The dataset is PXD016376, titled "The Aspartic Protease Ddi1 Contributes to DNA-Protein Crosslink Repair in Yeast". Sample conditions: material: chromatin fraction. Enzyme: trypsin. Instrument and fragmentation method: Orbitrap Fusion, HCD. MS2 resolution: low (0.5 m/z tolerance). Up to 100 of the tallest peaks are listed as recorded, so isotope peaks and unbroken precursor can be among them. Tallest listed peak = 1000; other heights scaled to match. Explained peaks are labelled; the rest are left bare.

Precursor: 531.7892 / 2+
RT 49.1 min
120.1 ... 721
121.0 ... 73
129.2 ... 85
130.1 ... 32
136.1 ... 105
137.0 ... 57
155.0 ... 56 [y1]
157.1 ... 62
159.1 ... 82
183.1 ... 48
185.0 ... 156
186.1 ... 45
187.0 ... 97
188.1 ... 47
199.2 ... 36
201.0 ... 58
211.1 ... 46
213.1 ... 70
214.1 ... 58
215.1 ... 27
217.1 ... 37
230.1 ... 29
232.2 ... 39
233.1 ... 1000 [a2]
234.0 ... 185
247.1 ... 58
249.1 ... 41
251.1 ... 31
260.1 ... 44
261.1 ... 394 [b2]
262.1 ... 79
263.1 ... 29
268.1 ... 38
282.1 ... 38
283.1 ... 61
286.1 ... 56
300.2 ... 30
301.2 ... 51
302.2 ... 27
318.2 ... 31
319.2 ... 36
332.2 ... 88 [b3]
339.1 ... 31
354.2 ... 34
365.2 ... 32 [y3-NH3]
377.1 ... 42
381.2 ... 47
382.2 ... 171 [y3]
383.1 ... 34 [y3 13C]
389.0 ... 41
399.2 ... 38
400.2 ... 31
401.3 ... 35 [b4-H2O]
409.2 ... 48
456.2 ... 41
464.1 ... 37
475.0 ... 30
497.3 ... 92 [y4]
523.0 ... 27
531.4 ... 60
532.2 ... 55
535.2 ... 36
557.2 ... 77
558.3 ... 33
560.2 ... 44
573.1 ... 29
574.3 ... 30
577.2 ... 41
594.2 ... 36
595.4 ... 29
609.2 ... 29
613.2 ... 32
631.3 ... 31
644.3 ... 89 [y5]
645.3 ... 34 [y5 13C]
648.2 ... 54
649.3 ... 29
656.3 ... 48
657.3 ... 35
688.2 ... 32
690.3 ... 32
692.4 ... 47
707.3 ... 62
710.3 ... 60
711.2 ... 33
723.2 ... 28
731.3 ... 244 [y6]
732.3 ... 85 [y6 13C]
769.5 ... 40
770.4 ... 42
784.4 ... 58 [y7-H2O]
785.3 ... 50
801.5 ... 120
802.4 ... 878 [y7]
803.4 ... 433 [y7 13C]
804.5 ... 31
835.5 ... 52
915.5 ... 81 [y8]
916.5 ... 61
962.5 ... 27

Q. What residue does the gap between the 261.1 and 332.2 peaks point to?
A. The step is 71.1; alanine (A) has residue mass 71.0 and matches it.

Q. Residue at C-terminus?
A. It is lysine (K).

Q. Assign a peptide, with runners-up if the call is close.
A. FLASFDNLK[Label:13C(6)15N(2)]
How sure: 0.99